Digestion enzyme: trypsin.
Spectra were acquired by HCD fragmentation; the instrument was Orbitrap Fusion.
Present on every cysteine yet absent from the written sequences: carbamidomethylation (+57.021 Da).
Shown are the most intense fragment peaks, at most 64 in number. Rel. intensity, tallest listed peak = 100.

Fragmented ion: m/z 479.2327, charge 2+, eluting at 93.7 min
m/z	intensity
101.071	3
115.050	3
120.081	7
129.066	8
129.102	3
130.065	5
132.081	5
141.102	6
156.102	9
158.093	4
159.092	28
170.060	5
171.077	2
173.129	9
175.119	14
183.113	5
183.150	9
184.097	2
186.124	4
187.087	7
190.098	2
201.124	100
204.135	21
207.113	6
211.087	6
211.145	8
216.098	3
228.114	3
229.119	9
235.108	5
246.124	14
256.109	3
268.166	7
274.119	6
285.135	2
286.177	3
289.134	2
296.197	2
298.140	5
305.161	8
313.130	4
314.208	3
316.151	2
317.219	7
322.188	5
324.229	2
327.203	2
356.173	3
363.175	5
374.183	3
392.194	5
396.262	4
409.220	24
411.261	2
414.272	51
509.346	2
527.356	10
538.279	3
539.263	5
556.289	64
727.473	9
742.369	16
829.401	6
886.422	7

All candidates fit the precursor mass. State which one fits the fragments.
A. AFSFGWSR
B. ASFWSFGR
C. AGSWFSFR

AGSWFSFR, listed as C.

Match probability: 0.99
Peak identities:
m/z 556.289: y4+
m/z 159.092: Imm-W
m/z 409.220: y3+
m/z 742.369: y5+
m/z 175.119: y1+
m/z 305.161: y2-NH3+
m/z 129.066: b2+
m/z 120.081: Imm-F
m/z 886.422: y7+
m/z 829.401: y6+
m/z 392.194: y3-NH3+
m/z 363.175: y5-NH3++
m/z 322.188: y2+
m/z 539.263: y4-NH3+
m/z 158.093: y1-NH3+
m/z 538.279: y4-H2O+
m/z 101.071: a2+
m/z 216.098: b3+
Likely interfering peptide: DISILPLGK/2 at m/z 478.30, with y2+ 204.135, b2+ 229.119, b3+ 316.151, y3+ 317.219, y4+ 414.272, y5+ 527.356, y7+ 727.473